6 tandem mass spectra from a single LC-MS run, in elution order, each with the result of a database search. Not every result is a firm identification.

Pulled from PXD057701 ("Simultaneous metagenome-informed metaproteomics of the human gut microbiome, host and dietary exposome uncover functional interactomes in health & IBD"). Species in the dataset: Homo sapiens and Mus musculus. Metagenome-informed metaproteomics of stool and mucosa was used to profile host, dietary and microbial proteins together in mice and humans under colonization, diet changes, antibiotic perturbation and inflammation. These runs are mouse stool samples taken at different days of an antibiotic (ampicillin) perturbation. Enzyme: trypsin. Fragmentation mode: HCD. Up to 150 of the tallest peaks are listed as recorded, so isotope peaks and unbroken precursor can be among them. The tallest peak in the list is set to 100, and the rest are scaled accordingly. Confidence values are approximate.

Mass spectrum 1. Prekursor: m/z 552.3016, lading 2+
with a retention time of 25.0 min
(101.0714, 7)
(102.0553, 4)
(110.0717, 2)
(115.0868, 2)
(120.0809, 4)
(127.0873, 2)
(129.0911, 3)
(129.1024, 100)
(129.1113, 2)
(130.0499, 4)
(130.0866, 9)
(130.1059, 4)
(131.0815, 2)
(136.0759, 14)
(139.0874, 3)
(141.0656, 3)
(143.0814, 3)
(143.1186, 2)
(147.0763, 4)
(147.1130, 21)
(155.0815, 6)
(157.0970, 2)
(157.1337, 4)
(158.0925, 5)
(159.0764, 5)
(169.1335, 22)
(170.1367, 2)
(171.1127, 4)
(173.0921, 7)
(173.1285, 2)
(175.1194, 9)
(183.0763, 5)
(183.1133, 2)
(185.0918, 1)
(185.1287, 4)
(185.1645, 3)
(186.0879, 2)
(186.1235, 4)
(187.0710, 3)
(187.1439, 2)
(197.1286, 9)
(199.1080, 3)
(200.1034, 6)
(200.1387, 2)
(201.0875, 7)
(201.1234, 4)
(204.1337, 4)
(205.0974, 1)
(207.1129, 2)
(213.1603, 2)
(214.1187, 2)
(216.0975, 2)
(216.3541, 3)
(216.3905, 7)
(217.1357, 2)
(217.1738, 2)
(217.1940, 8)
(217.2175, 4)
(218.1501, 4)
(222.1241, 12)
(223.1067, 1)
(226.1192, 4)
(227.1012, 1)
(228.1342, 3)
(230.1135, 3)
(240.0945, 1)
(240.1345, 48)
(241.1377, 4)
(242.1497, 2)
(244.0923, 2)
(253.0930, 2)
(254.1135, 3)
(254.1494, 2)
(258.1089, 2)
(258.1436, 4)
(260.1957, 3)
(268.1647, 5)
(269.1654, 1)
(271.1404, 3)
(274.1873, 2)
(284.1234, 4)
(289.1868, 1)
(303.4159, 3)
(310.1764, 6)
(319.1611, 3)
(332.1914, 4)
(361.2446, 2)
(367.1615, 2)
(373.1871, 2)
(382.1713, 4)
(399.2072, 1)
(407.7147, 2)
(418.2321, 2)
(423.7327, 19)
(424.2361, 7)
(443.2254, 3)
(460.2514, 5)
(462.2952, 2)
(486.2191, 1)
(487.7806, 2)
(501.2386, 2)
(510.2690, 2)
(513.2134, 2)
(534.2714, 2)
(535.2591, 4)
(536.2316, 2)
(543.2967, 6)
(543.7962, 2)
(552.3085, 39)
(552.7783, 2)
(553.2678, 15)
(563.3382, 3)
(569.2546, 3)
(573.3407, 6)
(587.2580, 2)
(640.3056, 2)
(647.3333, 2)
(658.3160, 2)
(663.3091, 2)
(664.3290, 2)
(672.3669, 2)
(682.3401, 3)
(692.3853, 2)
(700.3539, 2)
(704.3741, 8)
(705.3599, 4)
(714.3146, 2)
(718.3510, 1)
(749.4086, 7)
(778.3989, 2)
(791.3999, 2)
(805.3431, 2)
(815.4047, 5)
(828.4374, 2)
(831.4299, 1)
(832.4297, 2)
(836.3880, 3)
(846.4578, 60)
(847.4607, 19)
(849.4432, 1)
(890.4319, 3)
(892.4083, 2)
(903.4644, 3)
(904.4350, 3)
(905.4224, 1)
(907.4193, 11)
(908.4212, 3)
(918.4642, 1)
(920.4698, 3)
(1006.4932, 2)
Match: EKPGETTTLK
Probability correct: 99%
Annotated peaks: 102.0553 = a1; 129.1024 = y1-18; 130.0866 = y1-17; 147.1130 = y1; 240.1345 = b2-18; 241.1377 = b2-18 iso1; 258.1436 = b2; 260.1957 = y2; 284.1234 = internal PGE; 361.2446 = y3; 423.7327 = y8(2+); 424.2361 = y8(2+) iso1; 462.2952 = y4; 486.2191 = internal PGETT; 487.7806 = y9(2+); 543.2967 = precursor-18(2+); 543.7962 = precursor-18(2+) iso1; 563.3382 = y5; 692.3853 = y6; 749.4086 = y7; 828.4374 = y8-18; 846.4578 = y8; 847.4607 = y8 iso1

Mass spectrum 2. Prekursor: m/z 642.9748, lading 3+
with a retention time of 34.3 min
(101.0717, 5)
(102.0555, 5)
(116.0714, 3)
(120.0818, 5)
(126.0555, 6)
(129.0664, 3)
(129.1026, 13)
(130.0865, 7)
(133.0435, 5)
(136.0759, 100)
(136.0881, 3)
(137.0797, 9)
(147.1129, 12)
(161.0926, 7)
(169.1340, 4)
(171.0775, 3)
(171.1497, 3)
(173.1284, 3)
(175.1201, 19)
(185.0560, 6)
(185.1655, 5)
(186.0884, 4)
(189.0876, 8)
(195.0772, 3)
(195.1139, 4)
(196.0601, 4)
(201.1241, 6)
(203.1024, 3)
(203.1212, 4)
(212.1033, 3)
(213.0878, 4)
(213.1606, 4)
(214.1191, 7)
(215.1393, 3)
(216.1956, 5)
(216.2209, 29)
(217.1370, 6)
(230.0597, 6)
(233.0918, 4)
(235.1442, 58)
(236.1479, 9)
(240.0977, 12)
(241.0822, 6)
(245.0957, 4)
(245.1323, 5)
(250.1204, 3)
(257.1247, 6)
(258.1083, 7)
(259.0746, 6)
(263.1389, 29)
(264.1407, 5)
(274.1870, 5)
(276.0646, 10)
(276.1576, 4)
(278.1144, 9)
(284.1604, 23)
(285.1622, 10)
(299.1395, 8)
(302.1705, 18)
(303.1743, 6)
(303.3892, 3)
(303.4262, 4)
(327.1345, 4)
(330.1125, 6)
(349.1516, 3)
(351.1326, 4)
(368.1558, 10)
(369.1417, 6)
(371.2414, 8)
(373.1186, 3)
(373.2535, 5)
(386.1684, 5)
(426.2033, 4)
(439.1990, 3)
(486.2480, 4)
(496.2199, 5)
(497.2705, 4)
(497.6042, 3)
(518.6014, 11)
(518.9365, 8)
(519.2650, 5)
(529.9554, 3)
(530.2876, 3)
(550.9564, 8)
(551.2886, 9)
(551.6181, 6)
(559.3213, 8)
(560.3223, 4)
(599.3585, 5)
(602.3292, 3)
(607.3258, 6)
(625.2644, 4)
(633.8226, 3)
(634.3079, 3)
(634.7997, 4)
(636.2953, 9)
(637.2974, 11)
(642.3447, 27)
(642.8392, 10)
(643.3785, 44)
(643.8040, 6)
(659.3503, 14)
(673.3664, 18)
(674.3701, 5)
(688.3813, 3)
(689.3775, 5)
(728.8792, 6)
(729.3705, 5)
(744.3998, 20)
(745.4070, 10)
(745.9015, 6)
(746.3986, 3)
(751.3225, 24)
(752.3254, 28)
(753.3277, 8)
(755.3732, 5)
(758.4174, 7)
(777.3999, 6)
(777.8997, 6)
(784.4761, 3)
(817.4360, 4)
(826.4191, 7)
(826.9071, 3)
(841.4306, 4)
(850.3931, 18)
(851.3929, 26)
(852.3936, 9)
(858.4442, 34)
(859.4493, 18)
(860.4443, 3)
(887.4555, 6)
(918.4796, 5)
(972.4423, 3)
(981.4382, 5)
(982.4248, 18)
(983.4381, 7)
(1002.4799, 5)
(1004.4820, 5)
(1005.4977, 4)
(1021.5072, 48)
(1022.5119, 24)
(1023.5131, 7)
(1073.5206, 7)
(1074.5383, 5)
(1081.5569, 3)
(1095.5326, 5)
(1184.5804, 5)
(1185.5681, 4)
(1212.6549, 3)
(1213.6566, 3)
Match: C[+57.0215]DPPPM[+15.9949]PTC[+57.0215]AN[+0.9840]GLKPVR
Probability correct: 20%
Close rivals: C[+57.0215]DPPPM[+15.9949]PTC[+57.0215]ANGLKPVR selected as M+1 (15%)
Either deamidation, or the instrument picked a heavier isotope.
Annotated peaks, taking the likeliest candidate: 133.0435 = a1; 175.1201 = y1; 274.1870 = y2; 276.0646 = b2; 371.2414 = y3; 373.1186 = b3; 518.9365 = y14(3+); 607.3258 = y11(2+); 637.2974 = precursor-17(3+); 729.3705 = y13(2+); 745.9015 = y14-64(2+); 746.3986 = y14-64(2+) iso1; 777.8997 = y14(2+); 784.4761 = y7; 826.4191 = y15(2+); 1213.6566 = y11

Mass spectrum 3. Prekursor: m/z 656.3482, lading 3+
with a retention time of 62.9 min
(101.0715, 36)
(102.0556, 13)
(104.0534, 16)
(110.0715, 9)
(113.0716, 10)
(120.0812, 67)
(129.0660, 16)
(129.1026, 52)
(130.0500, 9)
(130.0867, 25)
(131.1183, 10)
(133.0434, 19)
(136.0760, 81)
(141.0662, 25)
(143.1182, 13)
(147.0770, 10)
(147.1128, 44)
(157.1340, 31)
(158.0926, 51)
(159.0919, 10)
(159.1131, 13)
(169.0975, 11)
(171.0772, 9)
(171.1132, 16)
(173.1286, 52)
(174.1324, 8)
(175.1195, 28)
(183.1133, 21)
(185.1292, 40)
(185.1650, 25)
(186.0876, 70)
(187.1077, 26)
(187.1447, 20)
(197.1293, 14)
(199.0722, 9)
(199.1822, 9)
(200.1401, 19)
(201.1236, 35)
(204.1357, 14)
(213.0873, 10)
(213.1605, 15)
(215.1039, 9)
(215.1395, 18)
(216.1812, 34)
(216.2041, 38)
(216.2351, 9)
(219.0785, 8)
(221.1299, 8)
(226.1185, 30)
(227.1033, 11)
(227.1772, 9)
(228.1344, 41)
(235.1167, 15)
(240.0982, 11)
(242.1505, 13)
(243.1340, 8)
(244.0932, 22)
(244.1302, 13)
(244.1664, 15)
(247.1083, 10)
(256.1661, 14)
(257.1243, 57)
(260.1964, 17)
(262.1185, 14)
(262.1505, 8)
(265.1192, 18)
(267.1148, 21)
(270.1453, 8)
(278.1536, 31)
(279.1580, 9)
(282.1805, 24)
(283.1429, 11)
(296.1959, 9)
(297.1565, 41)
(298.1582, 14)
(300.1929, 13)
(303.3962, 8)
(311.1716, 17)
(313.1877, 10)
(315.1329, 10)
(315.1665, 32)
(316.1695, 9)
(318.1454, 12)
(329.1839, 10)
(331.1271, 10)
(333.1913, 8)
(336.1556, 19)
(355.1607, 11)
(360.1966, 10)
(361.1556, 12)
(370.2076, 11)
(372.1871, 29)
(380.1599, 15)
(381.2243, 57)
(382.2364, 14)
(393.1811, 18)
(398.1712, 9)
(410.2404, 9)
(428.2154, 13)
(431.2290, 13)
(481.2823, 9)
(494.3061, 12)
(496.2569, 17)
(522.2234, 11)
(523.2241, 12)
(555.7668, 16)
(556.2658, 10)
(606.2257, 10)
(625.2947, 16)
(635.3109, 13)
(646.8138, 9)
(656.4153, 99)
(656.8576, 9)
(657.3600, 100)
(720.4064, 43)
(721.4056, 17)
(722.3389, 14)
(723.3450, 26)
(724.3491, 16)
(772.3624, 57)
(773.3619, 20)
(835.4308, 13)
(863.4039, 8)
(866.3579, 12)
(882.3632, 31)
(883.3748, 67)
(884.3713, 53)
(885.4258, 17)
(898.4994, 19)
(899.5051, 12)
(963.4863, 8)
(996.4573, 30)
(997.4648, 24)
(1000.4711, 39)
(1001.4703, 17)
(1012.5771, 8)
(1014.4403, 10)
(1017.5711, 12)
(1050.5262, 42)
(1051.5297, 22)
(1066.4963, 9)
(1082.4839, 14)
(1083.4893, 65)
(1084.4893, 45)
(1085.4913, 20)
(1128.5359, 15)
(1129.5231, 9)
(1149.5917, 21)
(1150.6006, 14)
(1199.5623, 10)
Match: NAAIAYTIVSQDPELPHK
Probability correct: 99%
Annotated peaks: 101.0715 = imm. Q; 102.0556 = imm. E; 110.0715 = imm. H; 129.1026 = y1-18; 130.0867 = y1-17; 136.0760 = imm. Y; 147.1128 = y1; 158.0926 = a2; 186.0876 = b2; 240.0982 = b3-17; 256.1661 = internal AAI; 257.1243 = b3; 282.1805 = internal IVS-18; 297.1565 = internal VSQ-18; 298.1582 = internal VSQ-18 iso1; 300.1929 = internal IVS; 315.1665 = internal VSQ; 316.1695 = internal VSQ iso1; 318.1454 = internal AYT-18; 331.1271 = internal SQD; 336.1556 = internal AYT; 370.2076 = b4; 381.2243 = y3; 494.3061 = y4; 720.4064 = y6; 721.4056 = y6 iso1; 835.4308 = y7; 963.4863 = y8; 1050.5262 = y9; 1051.5297 = y9 iso1; 1149.5917 = y10; 1150.6006 = y10 iso1

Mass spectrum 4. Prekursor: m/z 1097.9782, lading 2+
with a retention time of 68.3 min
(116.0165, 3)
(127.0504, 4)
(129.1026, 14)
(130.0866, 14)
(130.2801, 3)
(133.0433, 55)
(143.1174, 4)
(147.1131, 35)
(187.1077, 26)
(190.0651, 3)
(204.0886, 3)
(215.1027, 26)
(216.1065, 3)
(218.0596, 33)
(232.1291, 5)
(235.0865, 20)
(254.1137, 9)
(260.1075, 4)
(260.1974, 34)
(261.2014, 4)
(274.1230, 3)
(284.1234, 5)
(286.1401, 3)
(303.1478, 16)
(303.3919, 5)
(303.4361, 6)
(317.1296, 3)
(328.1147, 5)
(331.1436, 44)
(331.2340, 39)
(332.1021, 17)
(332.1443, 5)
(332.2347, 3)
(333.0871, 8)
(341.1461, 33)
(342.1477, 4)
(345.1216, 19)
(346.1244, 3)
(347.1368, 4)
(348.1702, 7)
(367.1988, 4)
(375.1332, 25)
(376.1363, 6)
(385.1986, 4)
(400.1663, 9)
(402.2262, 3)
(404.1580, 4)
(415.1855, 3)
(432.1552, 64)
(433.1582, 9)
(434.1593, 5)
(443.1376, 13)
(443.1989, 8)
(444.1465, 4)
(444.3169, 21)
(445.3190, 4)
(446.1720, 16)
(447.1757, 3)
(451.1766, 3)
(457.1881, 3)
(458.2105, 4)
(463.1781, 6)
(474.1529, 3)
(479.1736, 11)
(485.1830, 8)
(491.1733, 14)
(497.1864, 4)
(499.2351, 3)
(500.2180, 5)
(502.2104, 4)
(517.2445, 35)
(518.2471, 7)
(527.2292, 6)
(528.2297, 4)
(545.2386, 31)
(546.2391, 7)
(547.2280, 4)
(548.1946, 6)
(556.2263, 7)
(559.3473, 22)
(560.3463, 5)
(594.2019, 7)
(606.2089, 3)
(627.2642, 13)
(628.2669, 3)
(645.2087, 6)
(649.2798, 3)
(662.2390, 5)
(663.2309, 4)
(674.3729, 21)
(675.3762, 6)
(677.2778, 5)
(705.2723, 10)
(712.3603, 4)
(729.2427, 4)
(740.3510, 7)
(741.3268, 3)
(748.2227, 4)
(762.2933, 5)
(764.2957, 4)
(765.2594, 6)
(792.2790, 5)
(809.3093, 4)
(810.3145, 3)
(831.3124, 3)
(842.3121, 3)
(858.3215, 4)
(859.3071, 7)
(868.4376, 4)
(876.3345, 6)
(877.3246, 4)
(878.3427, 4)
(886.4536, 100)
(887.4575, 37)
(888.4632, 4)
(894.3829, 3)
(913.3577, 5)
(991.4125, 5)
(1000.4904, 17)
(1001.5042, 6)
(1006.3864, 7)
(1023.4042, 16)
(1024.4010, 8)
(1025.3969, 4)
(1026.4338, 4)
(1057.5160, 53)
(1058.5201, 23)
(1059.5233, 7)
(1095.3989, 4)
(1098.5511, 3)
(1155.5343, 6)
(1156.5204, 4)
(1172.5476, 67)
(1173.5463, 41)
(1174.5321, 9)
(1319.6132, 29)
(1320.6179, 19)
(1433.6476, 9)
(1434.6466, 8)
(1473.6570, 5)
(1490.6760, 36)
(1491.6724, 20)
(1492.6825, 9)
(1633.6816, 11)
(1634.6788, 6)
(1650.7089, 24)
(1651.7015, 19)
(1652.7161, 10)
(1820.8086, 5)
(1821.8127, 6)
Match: DVC[+57.0215]GLC[+57.0215]GNFN[+0.9840]GNPDDDLALK
Probability correct: 99%
Annotated peaks: 129.1026 = y1-18; 130.0866 = y1-17; 133.0433 = imm. C(cam); 147.1131 = y1; 187.1077 = a2; 190.0651 = internal C[+57.0215]G-28; 215.1027 = b2; 216.1065 = b2 iso1; 218.0596 = internal C[+57.0215]G; 260.1075 = internal VC[+57.0215]; 260.1974 = y2; 261.2014 = y2 iso1; 274.1230 = internal LC[+57.0215]; 317.1296 = internal VC[+57.0215]G; 328.1147 = internal PDD; 331.1436 = internal C[+57.0215]GL; 331.2340 = y3; 332.1021 = internal C[+57.0215]GN; 332.1443 = internal C[+57.0215]GL iso1; 332.2347 = y3 iso1; 347.1368 = a3; 375.1332 = b3; 376.1363 = b3 iso1; 404.1580 = a4; 415.1855 = internal DDLA; 432.1552 = b4; 433.1582 = b4 iso1; 434.1593 = b4 iso2; 443.1376 = internal PDDD; 444.3169 = y4; 445.3190 = y4 iso1; 479.1736 = internal C[+57.0215]GNF; 491.1733 = internal C[+57.0215]GLC[+57.0215]; 517.2445 = a5; 518.2471 = a5 iso1; 527.2292 = b5-18; 528.2297 = b5-18 iso1; 545.2386 = b5; 546.2391 = b5 iso1; 556.2263 = internal PDDDL; 559.3473 = y5; 560.3463 = y5 iso1; 627.2642 = internal PDDDLA; 628.2669 = internal PDDDLA iso1; 674.3729 = y6; 675.3762 = y6 iso1; 677.2778 = a6; 705.2723 = b6; 762.2933 = b7; 858.3215 = b8-18; 859.3071 = b8-17; 868.4376 = y8-18; 876.3345 = b8; 886.4536 = y8; 887.4575 = y8 iso1; 888.4632 = y8 iso2; 1000.4904 = y9; 1023.4042 = b9; 1024.4010 = b9 iso1; 1025.3969 = b9 iso2; 1057.5160 = y10; 1058.5201 = y10 iso1; 1059.5233 = y10 iso2; 1172.5476 = y11; 1173.5463 = y11 iso1; 1319.6132 = y12; 1320.6179 = y12 iso1; 1433.6476 = y13; 1434.6466 = y13 iso1; 1473.6570 = y14-17; 1490.6760 = y14; 1491.6724 = y14 iso1; 1492.6825 = y14 iso2; 1633.6816 = y15-17; 1634.6788 = y15-17 iso1; 1650.7089 = y15; 1651.7015 = y15 iso1; 1652.7161 = y15 iso2; 1820.8086 = y17; 1821.8127 = y17 iso1

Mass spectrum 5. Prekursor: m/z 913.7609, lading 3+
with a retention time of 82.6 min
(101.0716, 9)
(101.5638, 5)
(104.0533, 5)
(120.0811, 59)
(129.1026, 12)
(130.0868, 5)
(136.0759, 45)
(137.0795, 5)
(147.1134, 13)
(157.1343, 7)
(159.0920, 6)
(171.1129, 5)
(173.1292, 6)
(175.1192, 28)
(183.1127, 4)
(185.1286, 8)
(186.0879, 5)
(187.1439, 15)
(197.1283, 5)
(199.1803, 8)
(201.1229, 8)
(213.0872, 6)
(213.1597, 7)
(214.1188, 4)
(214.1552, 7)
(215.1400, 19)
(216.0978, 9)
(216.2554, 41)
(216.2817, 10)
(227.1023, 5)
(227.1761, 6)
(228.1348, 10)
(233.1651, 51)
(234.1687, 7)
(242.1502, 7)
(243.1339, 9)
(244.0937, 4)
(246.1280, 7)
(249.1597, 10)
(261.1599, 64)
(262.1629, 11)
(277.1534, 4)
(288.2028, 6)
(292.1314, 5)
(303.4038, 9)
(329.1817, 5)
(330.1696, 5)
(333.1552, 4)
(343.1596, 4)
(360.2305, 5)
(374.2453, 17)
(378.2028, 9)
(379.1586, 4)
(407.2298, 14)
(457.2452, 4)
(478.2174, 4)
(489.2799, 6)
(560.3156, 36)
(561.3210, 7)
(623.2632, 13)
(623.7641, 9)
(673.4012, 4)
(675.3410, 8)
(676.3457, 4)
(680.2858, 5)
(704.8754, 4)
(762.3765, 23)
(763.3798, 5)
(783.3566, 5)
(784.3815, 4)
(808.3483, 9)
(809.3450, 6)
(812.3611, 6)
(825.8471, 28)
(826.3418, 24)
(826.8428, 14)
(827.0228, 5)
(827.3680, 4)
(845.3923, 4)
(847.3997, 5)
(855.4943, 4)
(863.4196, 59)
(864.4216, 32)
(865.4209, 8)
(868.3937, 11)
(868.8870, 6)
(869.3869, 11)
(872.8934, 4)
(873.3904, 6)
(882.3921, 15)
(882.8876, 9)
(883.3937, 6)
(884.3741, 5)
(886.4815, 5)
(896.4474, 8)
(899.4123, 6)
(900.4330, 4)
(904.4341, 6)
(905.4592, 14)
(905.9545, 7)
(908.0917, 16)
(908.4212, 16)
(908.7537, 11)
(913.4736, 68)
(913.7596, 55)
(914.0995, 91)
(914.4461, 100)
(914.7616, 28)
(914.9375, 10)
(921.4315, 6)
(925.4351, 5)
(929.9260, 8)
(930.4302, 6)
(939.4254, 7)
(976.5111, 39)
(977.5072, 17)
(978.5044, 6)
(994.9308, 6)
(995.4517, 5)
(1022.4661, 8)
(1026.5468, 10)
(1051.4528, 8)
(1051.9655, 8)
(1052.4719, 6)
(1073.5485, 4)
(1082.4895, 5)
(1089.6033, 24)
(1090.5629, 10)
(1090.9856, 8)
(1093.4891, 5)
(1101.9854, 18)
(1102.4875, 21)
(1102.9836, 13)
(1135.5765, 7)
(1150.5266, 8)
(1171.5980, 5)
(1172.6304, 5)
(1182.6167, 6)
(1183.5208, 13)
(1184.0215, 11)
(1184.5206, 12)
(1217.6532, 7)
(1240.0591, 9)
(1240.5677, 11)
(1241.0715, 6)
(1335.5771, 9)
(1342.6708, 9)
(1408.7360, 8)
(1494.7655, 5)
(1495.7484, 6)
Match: FLLYTNENPDNYQLITSDASNIR and a calcium ion in place of two protons (+37.947 Da), position not fixed by the fragments
Probability correct: 90%
Annotated peaks: 101.0716 = imm. Q; 120.0811 = imm. F; 136.0759 = imm. Y; 137.0795 = imm. Y iso1; 175.1192 = y1; 187.1439 = internal IT-28; 197.1283 = internal IT-18; 199.1803 = internal LL-28; 214.1552 = internal QL-28; 215.1400 = internal IT; 216.0978 = internal TN; 227.1761 = internal LL; 228.1348 = internal NI; 233.1651 = a2; 234.1687 = a2 iso1; 242.1502 = internal QL; 244.0937 = internal NE; 249.1597 = internal LY-28; 261.1599 = b2; 262.1629 = b2 iso1; 277.1534 = internal LY; 288.2028 = y2; 292.1314 = internal YQ; 374.2453 = b3; 378.2028 = internal LYT; 489.2799 = y4; 560.3156 = y5; 561.3210 = y5 iso1; 675.3410 = y6; 676.3457 = y6 iso1; 762.3765 = y7; 763.3798 = y7 iso1; 863.4196 = y8; 864.4216 = y8 iso1; 865.4209 = y8 iso2; 872.8934 = y15(2+); 873.3904 = y15(2+) iso1; 908.0917 = precursor-17(3+); 908.4212 = precursor-17(3+) iso1; 908.7537 = precursor-17(3+) iso2; 913.7596 = precursor(3+); 914.0995 = precursor(3+) iso1; 929.9260 = y16(2+); 930.4302 = y16(2+) iso1; 976.5111 = y9; 977.5072 = y9 iso1; 978.5044 = y9 iso2; 1051.4528 = y18(2+); 1089.6033 = y10; 1093.4891 = y19-17(2+); 1101.9854 = y19(2+); 1102.4875 = y19(2+) iso1; 1102.9836 = y19(2+) iso2; 1183.5208 = y20(2+); 1184.0215 = y20(2+) iso1; 1184.5206 = y20(2+) iso2; 1217.6532 = y11; 1240.0591 = y21(2+); 1240.5677 = y21(2+) iso1; 1241.0715 = y21(2+) iso2; 1494.7655 = y13

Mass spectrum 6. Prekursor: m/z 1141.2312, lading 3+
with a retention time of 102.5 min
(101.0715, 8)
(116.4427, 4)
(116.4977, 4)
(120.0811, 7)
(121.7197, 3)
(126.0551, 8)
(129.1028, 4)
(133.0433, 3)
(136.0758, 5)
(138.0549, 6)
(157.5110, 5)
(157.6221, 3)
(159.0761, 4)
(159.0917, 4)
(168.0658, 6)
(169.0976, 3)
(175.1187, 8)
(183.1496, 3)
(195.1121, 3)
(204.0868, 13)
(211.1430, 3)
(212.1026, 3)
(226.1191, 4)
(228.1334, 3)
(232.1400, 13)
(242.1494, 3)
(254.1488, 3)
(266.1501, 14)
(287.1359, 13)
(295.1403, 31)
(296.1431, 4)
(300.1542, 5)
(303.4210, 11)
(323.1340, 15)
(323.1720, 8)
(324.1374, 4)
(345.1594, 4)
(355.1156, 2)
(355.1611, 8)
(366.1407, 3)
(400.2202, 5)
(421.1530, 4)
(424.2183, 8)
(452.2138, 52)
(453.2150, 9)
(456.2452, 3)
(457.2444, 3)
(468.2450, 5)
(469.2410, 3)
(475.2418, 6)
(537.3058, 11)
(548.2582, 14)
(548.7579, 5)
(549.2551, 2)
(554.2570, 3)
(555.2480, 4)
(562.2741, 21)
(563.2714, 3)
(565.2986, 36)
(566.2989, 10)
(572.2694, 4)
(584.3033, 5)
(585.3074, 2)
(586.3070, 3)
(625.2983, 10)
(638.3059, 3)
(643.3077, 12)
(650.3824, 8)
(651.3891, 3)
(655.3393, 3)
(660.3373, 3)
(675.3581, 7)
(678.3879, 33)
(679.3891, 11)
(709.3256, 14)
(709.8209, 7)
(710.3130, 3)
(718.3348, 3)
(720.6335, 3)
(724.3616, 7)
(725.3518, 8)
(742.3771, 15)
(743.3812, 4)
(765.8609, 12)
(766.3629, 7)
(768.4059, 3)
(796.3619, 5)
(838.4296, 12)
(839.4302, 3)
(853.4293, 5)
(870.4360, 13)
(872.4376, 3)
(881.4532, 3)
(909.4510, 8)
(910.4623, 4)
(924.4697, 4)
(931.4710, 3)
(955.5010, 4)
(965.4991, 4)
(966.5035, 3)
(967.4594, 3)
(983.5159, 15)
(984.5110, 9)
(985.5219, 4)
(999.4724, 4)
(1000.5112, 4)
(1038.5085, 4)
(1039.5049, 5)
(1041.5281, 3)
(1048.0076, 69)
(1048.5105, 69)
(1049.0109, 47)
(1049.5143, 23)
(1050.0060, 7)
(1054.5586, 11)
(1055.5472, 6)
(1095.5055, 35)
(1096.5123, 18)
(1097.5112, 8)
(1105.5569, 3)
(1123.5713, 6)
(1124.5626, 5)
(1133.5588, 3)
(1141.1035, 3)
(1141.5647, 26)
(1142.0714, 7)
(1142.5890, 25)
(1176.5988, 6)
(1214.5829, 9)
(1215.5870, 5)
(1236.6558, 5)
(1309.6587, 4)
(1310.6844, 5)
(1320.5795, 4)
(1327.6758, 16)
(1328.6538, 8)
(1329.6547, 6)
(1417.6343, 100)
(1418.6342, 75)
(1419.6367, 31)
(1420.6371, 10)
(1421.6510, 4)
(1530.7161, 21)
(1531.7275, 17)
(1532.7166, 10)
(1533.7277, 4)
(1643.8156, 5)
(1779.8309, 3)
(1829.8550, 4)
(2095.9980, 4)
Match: SAQLGDAVQLAC[+57.0215]LPPAGEILPN[-17.0265]GAPC[+57.0215]YISGWGR
Probability correct: 70%
Annotated peaks: 101.0715 = imm. Q; 133.0433 = imm. C(cam); 136.0758 = imm. Y; 159.0761 = b2; 159.0917 = imm. W; 169.0976 = internal PA; 175.1187 = y1; 183.1496 = internal LP-28; 195.1121 = internal PP; 211.1430 = internal LP; 226.1191 = internal PAG; 228.1334 = internal VQ; 232.1400 = y2; 242.1494 = internal QL; 266.1501 = internal PPA; 287.1359 = b3; 300.1542 = internal GEI; 323.1340 = internal PN[-17.0265]GA; 323.1720 = internal PPAG; 324.1374 = internal PN[-17.0265]GA iso1; 345.1594 = internal LAC[+57.0215]; 355.1611 = internal PAGE; 400.2202 = b4; 421.1530 = internal PC[+57.0215]Y; 452.2138 = internal PPAGE; 453.2150 = internal PPAGE iso1; 457.2444 = b5; 468.2450 = internal PAGEI; 475.2418 = y4; 548.2582 = y9(2+); 548.7579 = y9(2+) iso1; 549.2551 = y9(2+) iso2; 554.2570 = b6-18; 555.2480 = b6-17; 562.2741 = y5; 565.2986 = internal PPAGEI; 566.2989 = internal PPAGEI iso1; 572.2694 = b6; 625.2983 = b7-18; 643.3077 = b7; 675.3581 = y6; 709.3256 = y13(2+); 709.8209 = y13(2+) iso1; 724.3616 = b8-18; 725.3518 = b8-17; 742.3771 = b8; 743.3812 = b8 iso1; 765.8609 = y14(2+); 766.3629 = y14(2+) iso1; 838.4296 = y7; 839.4302 = y7 iso1; 870.4360 = b9; 965.4991 = b10-18; 966.5035 = b10-18 iso1; 983.5159 = b10; 984.5110 = b10 iso1; 985.5219 = b10 iso2; 999.4724 = y19(2+); 1039.5049 = y20-17(2+); 1048.0076 = y20(2+); 1048.5105 = y20(2+) iso1; 1049.0109 = y20(2+) iso2; 1049.5143 = y20(2+) iso3; 1054.5586 = b11; 1095.5055 = y9; 1096.5123 = y9 iso1; 1097.5112 = y9 iso2; 1214.5829 = b12; 1215.5870 = b12 iso1; 1309.6587 = b13-18; 1320.5795 = y12; 1327.6758 = b13; 1417.6343 = y13; 1418.6342 = y13 iso1; 1419.6367 = y13 iso2; 1420.6371 = y13 iso3; 1530.7161 = y14; 1531.7275 = y14 iso1; 1643.8156 = y15; 1829.8550 = y17